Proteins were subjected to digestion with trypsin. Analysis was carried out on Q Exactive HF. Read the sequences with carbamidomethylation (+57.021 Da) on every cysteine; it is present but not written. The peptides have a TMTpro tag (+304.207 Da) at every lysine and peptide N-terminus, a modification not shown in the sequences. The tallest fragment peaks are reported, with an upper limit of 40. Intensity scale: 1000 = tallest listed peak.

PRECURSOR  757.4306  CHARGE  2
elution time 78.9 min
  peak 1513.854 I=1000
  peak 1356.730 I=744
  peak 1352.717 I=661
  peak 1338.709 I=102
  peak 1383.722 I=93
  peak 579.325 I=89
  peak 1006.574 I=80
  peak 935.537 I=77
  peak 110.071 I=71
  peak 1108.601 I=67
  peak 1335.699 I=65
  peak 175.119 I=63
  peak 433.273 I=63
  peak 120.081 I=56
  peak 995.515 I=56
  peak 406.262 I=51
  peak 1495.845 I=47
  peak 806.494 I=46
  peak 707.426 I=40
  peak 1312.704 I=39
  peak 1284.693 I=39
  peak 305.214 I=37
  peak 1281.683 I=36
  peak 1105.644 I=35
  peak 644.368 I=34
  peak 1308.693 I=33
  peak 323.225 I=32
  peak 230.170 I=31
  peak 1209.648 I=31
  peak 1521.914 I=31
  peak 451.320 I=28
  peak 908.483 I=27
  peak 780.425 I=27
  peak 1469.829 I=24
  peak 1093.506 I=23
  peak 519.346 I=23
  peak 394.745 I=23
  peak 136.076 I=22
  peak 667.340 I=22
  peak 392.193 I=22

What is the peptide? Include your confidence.
1. TLSTVEAVFSR, probability 99%

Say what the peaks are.
  120.081 F immonium
  175.119 y_1
  305.214 intact tag
  392.193 y_3-NH3
  406.262 b_1
  519.346 b_2
  579.325 y_5
  707.426 b_4
  806.494 b_5
  908.483 y_8
  935.537 b_6
  995.515 y_9
  1006.574 b_7
  1105.644 b_8
  1108.601 y_10
  1513.854 precursor

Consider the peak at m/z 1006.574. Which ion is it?
The signal at m/z 1006.574 is annotated b_7: the first 7 residues (TLSTVEA), charge 1+.

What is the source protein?
Semaphorin-4D (Sema4d, A0A8I6G5Q1), residues 329 to 339 (shared; other genes: 1).

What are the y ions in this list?
y1, y5, y8, y9 and y10.

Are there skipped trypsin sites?
No site was missed.